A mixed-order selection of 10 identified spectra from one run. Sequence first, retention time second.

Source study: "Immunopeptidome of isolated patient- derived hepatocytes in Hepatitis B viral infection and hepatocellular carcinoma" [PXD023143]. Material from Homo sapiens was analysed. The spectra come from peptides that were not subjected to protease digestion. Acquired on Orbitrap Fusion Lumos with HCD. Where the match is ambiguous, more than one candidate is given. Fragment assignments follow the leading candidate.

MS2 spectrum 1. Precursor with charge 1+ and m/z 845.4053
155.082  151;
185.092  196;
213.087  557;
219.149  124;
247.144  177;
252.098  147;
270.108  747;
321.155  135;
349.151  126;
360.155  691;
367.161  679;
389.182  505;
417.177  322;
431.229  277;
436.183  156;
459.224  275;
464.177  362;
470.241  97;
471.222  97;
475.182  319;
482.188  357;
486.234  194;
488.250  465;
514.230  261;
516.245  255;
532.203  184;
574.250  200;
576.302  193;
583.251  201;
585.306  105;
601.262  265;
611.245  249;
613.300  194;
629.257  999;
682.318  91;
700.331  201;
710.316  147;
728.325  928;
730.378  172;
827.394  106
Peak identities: 629.257 (b6), 728.325 (b7), 270.108 (b3), 360.155 (internal-PDF), 367.161 (b4), 213.087 (b2), 464.177 (b5-H2O), 482.188 (b5), 417.177 (internal-GPDF), 459.224 (internal-PDFV), 601.262 (a6), 514.230 (internal-PGPDF), 611.245 (b6-H2O), 700.331 (a7), 185.092 (a2), 613.300 (internal-PGPDFV), 576.302 (y5), 247.144 (internal-FV), 730.378 (y7), 155.082 (internal-PG), 710.316 (b7-H2O), 349.151 (b4-H2O), 219.149 (internal-FV-CO), 827.394 (prec-H2O)
Assignment: DPGPDFVV
Probability: 99%
Runners-up: none found
RT (min): 72.5

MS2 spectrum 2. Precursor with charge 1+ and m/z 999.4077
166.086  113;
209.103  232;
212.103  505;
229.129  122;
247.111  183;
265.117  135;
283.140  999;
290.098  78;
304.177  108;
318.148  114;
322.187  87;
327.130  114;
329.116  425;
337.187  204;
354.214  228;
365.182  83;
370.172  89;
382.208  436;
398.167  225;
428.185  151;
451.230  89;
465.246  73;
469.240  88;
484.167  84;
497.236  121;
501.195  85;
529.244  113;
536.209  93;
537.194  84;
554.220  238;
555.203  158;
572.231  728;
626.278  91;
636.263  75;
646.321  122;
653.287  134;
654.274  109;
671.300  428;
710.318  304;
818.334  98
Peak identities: 283.140 (internal-PNA), 572.231 (b6), 382.208 (internal-PNAV), 671.300 (b7), 329.116 (y2), 710.318 (y6), 554.220 (b6-H2O), 398.167 (internal-DPNA), 555.203 (b6-NH3), 428.185 (y3), 265.117 (y2-CH4SO), 653.287 (b7-H2O), 646.321 (y6-CH4SO), 327.130 (internal-DPN), 318.148 (internal-AVM[Oxidation]), 529.244 (internal-PNAVM[Oxidation]), 654.274 (b7-NH3), 818.334 (b8), 501.195 (b5), 484.167 (b5-NH3), 290.098 (b3)
Assignment: SSDPNAVM[Oxidation]Y
Probability: 99%
Runners-up: none found
RT (min): 40.2

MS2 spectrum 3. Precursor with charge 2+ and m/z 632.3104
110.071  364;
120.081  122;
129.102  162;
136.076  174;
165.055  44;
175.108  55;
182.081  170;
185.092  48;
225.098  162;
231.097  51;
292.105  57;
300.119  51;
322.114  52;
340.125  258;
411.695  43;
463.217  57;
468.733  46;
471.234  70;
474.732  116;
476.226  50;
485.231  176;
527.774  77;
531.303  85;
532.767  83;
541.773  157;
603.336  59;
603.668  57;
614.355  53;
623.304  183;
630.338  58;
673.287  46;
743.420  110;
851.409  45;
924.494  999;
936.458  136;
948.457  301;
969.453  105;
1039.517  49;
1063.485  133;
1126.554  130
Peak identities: 924.494 (y7), 110.071 (immonium H), 340.125 (b3), 623.304 (prec-H2O²⁺), 485.231 (b8²⁺), 136.076 (immonium Y), 182.081 (y1), 225.098 (b2), 541.773 (b9²⁺), 1126.554 (y9), 120.081 (immonium F), 743.420 (internal-PRQTFL), 969.453 (b8), 532.767 (b9-H2O²⁺), 630.338 (internal-PRQTF), 322.114 (b3-H2O), 300.119 (internal-SDP), 476.226 (b8-H2O²⁺), 1039.517 (y8), 411.695 (b7²⁺)
Assignment: HSDPRQTFLY
Probability: 99%
Runners-up: none found
RT (min): 50.9

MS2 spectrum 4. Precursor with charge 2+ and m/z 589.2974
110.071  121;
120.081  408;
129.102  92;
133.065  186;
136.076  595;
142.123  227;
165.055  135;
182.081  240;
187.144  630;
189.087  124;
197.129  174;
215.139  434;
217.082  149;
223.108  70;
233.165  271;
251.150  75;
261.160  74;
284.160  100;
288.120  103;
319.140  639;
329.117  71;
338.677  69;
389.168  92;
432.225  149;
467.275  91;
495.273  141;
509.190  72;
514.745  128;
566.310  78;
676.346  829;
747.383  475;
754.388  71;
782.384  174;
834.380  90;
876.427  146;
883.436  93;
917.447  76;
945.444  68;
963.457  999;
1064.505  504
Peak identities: 963.457 (y8), 676.346 (y5), 319.140 (y2), 187.144 (a2), 136.076 (immonium Y), 1064.505 (y9), 747.383 (y6), 215.139 (b2), 120.081 (immonium F), 233.165 (internal-FL-CO), 182.081 (y1), 197.129 (b2-H2O), 432.225 (y3), 217.082 (internal-SE), 876.427 (y7), 495.273 (internal-PFLH), 189.087 (internal-TS), 110.071 (immonium H), 288.120 (internal-SEA), 284.160 (b3-H2O), 389.168 (internal-TSEA), 251.150 (internal-LH), 261.160 (internal-FL), 338.677 (y5²⁺), 945.444 (y8-H2O)
Assignment: ITSEAPFLHY
Probability: 99%
Runners-up: none found
RT (min): 66.4

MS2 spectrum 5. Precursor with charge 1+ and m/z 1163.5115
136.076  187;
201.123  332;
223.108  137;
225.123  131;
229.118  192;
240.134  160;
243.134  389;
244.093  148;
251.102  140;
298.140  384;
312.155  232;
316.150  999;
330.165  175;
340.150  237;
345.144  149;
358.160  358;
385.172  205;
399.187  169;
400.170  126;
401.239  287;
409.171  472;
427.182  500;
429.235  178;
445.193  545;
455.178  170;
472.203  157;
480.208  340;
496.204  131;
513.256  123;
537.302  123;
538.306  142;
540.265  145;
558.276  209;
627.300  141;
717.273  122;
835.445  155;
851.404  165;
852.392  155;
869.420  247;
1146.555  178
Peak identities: 316.150 (b3), 445.193 (internal-SDLE), 358.160 (internal-DLE), 201.123 (b2), 401.239 (a4), 340.150 (internal-DLE-H2O), 312.155 (internal-LES-H2O), 558.276 (b5), 136.076 (immonium Y), 429.235 (b4), 330.165 (internal-LES), 345.144 (y2), 540.265 (b5-H2O), 627.300 (b6-H2O), 717.273 (y6-H2O)
Assignment: LSDLESSSYY
Probability: 99%
Runners-up: none found
RT (min): 58.5

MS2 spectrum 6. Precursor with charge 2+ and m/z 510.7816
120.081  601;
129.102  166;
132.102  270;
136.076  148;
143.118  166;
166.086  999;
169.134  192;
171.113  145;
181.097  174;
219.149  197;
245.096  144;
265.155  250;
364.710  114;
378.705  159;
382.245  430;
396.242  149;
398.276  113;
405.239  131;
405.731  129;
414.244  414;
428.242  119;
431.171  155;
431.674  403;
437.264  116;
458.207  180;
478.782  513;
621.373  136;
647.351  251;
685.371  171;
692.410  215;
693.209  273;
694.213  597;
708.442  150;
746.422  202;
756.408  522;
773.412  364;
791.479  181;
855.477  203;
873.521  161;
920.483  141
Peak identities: 166.086 (y1), 120.081 (immonium F), 756.408 (b7), 478.782 (prec-CH4SO²⁺), 265.155 (y2), 692.410 (b7-CH4SO), 855.477 (b8), 791.479 (b8-CH4SO), 458.207 (b4), 181.097 (b2-CH4SO), 685.371 (b6), 873.521 (y8), 378.705 (b7²⁺), 245.096 (b2), 621.373 (b6-CH4SO), 428.242 (b8²⁺), 437.264 (y8²⁺), 398.276 (internal-VKVA)
Assignment: M[Oxidation]PNVKVAVF
Probability: 99%
Runners-up: none found
RT (min): 59.3

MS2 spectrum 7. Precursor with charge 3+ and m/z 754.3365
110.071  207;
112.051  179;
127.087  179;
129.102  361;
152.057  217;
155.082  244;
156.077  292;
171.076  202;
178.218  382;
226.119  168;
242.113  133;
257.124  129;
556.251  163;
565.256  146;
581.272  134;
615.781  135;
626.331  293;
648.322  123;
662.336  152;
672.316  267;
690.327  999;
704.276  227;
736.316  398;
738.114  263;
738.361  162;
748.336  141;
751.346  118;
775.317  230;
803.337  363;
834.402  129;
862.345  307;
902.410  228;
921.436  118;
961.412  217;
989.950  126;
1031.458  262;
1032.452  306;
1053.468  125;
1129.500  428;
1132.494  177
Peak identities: 1129.500 (y10), 803.337 (b7), 862.345 (y7), 1032.452 (y9), 156.077 (y1), 1031.458 (b9), 775.317 (y6), 902.410 (b8), 704.276 (b6), 961.412 (y8), 110.071 (immonium H), 1132.494 (b10), 226.119 (b2-H2O), 556.251 (y10-H2O²⁺), 565.256 (y10²⁺), 748.336 (prec-H2O³⁺), 615.781 (y11²⁺), 257.124 (y2), 1053.468 (b19²⁺)
Assignment: KDSEEDVVETPAVSHDEHTH
Probability: 99%
Runners-up: none found
RT (min): 33.0

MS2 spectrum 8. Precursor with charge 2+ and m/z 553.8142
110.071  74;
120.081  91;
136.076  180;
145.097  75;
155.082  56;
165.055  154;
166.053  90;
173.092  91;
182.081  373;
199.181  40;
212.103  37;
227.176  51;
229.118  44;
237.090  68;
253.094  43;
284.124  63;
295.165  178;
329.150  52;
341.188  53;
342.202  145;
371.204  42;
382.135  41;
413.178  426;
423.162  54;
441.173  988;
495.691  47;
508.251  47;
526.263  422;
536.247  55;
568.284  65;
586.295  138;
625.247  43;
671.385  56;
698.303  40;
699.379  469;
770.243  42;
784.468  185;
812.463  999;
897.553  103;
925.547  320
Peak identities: 812.463 (b7), 699.379 (b6), 182.081 (y1), 925.547 (b8), 784.468 (a7), 136.076 (immonium Y), 295.165 (y2), 586.295 (b5), 897.553 (a8), 568.284 (b5-H2O), 671.385 (a6), 341.188 (b6-H2O²⁺), 227.176 (internal-LL), 371.204 (b3), 199.181 (internal-LL-CO)
Assignment: RVDQSLLLY
Probability: 99%
Runners-up: none found
RT (min): 67.8

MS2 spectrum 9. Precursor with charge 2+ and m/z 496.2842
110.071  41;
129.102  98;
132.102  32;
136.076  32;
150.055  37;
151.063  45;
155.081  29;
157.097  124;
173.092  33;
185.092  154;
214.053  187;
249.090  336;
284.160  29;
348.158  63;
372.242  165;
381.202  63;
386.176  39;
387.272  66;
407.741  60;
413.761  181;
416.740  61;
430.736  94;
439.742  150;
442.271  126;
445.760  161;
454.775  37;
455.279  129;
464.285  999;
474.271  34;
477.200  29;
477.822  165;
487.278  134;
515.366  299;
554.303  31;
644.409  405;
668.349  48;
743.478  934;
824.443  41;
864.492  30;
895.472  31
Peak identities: 464.285 (prec-CH4SO²⁺), 743.478 (y6), 644.409 (y5), 249.090 (b2), 515.366 (y4), 413.761 (y7-CH4SO²⁺), 372.242 (y6²⁺), 445.760 (y7²⁺), 185.092 (b2-CH4SO), 487.278 (prec-H2O²⁺), 430.736 (b7²⁺), 387.272 (y3), 348.158 (b3), 381.202 (b6²⁺), 132.102 (y1), 477.200 (b4), 284.160 (b3-CH4SO)
Assignment: TM[Oxidation]VEKRVL
Probability: 99%
Runners-up: none found
RT (min): 29.1

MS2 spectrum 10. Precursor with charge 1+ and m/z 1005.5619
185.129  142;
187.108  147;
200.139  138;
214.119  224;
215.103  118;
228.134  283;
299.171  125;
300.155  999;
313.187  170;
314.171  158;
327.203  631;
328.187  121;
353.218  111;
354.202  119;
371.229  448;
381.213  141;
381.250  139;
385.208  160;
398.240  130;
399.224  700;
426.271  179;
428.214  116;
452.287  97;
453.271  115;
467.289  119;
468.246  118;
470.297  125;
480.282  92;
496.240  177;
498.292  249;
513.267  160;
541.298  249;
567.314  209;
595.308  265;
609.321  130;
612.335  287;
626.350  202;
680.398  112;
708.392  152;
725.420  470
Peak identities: 300.155 (b3), 399.224 (b4), 327.203 (internal-VNL), 725.420 (b7), 371.229 (a4), 612.335 (b6), 595.308 (b6-NH3), 498.292 (b5), 426.271 (internal-VVNL), 313.187 (internal-VVN), 314.171 (internal-DVV), 708.392 (b7-NH3), 185.129 (b2), 381.213 (b4-H2O), 470.297 (a5), 328.187 (internal-LDV), 428.214 (internal-DVVN), 480.282 (b5-H2O)
Assignment: ALDVVNLVY
Probability: 98%
Runners-up: none found
RT (min): 86.0